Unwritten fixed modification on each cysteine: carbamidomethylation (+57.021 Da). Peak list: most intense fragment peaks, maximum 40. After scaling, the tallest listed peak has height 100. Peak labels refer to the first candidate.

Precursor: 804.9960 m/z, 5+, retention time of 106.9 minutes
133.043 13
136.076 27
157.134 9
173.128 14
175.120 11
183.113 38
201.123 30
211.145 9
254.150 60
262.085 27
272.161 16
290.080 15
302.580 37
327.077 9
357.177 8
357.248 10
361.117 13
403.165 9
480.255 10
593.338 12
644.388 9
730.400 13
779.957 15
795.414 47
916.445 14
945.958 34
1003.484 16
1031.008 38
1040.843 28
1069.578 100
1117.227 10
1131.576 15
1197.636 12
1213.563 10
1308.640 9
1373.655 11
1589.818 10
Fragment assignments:
133.04 imm. C(cam)
136.08 imm. Y
173.13 a2
175.12 y1
183.11 b2-H2O
201.12 b2
211.15 PI internal
254.15 b3-H2O
262.09 CE-CO internal
272.16 b3
290.08 CE internal
357.18 EAGV internal
361.12 CEA internal
403.17 LCE internal
480.26 y4
593.34 y5
730.40 y6
795.41 y14^2
945.96 y17^2
1031.01 y19^2
1040.84 y28^3
1069.58 y9
1197.64 y10
1589.82 y14
Suggested sequence: ISALCEAGVIYVMTHDSIGLGEDGPTHQPIEHLASFR
Match confidence: 90%
Mods: only the fixed ones | Formula: C176H274N48O56S2 | Calculated monoisotopic mass: 4019.9510 Da | Precursor mass error: -1.8 ppm | Matched intensity: 77% | Taxon: Cajanus cajan | Stretches of unproven order: I1-S2, L4-V9, I10-I18, G19-L20, G21-D23, G24-H27, P29-E31, A34-F36

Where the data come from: Sample species: Cajanus cajan. The sample: material: leaf. The peptides result from digestion with trypsin. Recorded on Q Exactive HF.